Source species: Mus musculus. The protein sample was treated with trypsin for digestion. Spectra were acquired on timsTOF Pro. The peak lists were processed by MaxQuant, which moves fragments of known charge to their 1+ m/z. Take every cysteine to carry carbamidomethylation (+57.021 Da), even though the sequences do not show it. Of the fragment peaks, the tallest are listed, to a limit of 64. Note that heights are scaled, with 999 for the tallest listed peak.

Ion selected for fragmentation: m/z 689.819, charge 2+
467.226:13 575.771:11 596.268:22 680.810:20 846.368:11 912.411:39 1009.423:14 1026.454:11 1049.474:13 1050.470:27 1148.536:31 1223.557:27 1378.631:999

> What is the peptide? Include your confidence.
  TEVHESYYK(hib)H | strong

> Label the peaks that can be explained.
- y6, 912.41
- y7, 1049.47
- y8, 1148.54
- b4, 467.23
- b5, 596.27
- b7, 846.37
- b8, 1009.42
- b9, 1223.56
- precursor-H2O^2, 680.81
- precursor, 1378.63

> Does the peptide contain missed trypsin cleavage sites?
No missed sites.